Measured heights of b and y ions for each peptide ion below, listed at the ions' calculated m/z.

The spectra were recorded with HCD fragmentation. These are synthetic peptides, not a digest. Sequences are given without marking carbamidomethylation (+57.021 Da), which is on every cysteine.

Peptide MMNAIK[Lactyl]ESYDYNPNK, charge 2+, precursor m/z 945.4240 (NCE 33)
147.113: 27 y1
261.156: 47 y2
263.088: 22 b2
358.208: 100 y3
377.131: 96 b3
448.168: 67 b4
472.251: 51 y4
1000.437: 38 y8
1129.480: 69 y9
1329.596: 82 y10
1442.680: 27 y11

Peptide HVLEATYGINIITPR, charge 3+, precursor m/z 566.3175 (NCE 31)
175.119: 53 y1
237.135: 32 b2
240.134: 4 b4^2+
272.172: 34 y2
300.197: 7 y5^2+
326.177: 7 b6^2+
350.219: 9 b3
357.219: 9 y6^2+
373.219: 43 y3
413.761: 1 y7^2+
436.219: 13 b8^2+
442.272: 8 y8^2+
479.261: 10 b4
486.303: 100 y4
492.761: 28 b9^2+
550.298: 22 b5
574.327: 3 y10^2+
599.388: 41 y5
606.325: 9 b11^2+
651.346: 29 b6
662.867: 2 b12^2+
674.367: 1 y12^2+
713.430: 93 y6
814.409: 8 b7
826.515: 7 y7
871.431: 84 b8
883.536: 14 y8
984.515: 15 b9
1046.599: 3 y9
1098.558: 20 b10
1211.642: 4 b11
1218.684: 1 y11

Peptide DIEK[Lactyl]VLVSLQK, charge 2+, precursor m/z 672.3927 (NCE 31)
147.113: 100 y1
229.118: 62 b2
275.171: 22 y2
329.176: 44 b5^2+
358.161: 32 b3
388.255: 15 y3
435.253: 1 b7^2+
475.287: 53 y4
493.816: 2 y8^2+
558.277: 42 b4
574.356: 45 y5
599.340: 2 b10^2+
657.345: 28 b5
687.440: 57 y6
770.429: 7 b6
786.508: 65 y7
869.498: 7 b7
956.530: 3 b8
986.624: 27 y8
1115.667: 17 y9

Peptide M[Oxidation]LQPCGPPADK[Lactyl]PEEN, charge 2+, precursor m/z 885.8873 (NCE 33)
133.061: 15 y1
261.127: 23 b2
262.103: 17 y2
389.185: 67 b3
488.199: 100 y4
688.315: 13 y5
1068.484: 18 y9
1125.506: 7 y10

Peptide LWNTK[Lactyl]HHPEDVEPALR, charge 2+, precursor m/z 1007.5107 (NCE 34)
175.119: 23 y1
300.171: 14 b2
414.214: 4 b3
456.293: 41 y4
515.261: 3 b4
585.336: 3 y5
650.326: 3 y11^2+
684.404: 24 y6
715.377: 6 b5
799.431: 7 y7
800.908: 3 y13^2+
852.436: 15 b6
857.929: 6 y14^2+
989.495: 20 b7
1025.526: 100 y9
1162.585: 42 y10
1215.591: 3 b9
1299.644: 26 y11
1330.617: 4 b10
1558.729: 7 b12

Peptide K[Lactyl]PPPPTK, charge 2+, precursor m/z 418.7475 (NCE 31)
147.113: 50 y1
246.644: 3 b4^2+
248.160: 10 y2
295.171: 4 b5^2+
298.176: 39 b2
318.689: 47 y6^2+
345.213: 23 y3
395.229: 16 b3
442.266: 51 y4
492.282: 8 b4
539.319: 100 y5
589.334: 1 b5
636.372: 48 y6
690.382: 4 b6

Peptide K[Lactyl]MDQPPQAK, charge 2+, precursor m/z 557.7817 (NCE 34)
147.113: 24 y1
218.150: 12 y2
332.164: 18 b2
346.208: 3 y3
443.261: 21 y4
447.191: 20 b3
540.314: 100 y5
575.249: 8 b4
668.373: 11 y6
672.302: 3 b5
769.355: 1 b6
783.400: 43 y7
897.413: 3 b7
914.440: 26 y8
968.451: 2 b8

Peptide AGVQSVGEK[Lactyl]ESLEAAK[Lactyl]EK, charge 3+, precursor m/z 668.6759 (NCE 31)
129.066: 10 b2
147.113: 47 y1
228.134: 65 b3
274.158: 4 y4^2+
276.155: 38 y2
309.676: 6 y5^2+
356.193: 23 b4
374.198: 4 y6^2+
443.225: 24 b5
476.271: 68 y3
529.262: 3 b10^2+
542.293: 22 b6
547.309: 69 y4
618.346: 100 y5
638.835: 8 y10^2+
728.357: 24 b8
731.867: 2 y12^2+
747.388: 93 y6
824.917: 1 y14^2+
860.472: 40 y7
864.936: 2 b16^2+
947.504: 23 y8
1076.547: 7 y9
1144.548: 7 b11

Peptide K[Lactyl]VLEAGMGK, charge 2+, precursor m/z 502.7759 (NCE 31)
147.113: 100 y1
204.134: 14 y2
300.192: 38 b2
335.175: 6 y3
353.184: 3 y7^2+
392.196: 13 y4
401.212: 4 b7^2+
413.276: 3 b3
463.233: 26 y5
542.318: 1 b4
592.276: 23 y6
670.377: 5 b6
705.360: 87 y7
804.428: 27 y8